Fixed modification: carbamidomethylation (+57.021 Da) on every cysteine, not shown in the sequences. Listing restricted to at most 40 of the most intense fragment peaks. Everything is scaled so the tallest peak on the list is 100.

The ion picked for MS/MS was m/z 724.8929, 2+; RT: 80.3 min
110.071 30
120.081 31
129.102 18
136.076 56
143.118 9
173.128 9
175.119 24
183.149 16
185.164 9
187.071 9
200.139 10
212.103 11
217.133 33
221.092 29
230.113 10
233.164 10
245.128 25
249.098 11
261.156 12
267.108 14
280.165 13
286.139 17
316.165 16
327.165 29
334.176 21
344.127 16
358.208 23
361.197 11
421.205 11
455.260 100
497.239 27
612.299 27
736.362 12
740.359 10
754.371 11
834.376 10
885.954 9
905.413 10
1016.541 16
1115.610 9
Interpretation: YGLVDAVYLPPNK
Estimated probability: 99%
Modifications: none; Calculated monoisotopic mass: 1447.7711 Da; Error: +0.1 ppm; Share of listed intensity explained: 41%; Cleavages seen: 6 of 12; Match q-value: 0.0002; Observed mass: 1447.771 Da; Order not shown by the fragments: Y1-G2, D5-L9, N12-K13
What each peak is: 129.102 [y1-H2O]; 136.076 [imm. Y]; 221.092 [b2]; 261.156 [y2]; 286.139 [int(VDA)]; 316.165 [b3-H2O]; 334.176 [b3]; 358.208 [y3]; 455.260 [y4]; 1016.541 [y9]; 1115.610 [y10]

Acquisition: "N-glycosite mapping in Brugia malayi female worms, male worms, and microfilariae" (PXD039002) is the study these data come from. In terms of species, the sample is from Brugia malayi. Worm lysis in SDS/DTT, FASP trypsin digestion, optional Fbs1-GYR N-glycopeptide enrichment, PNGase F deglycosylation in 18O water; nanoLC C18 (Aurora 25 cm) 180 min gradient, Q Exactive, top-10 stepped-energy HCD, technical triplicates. Conditions of this sample: material: microfilariae; time: microfilariae; treatment: PNGase F deglycosylation in 18O water; extract: total tryptic peptides (no enrichment). Proteins were cut into peptides with trypsin. MS instrument: Q Exactive | fragmentation: HCD.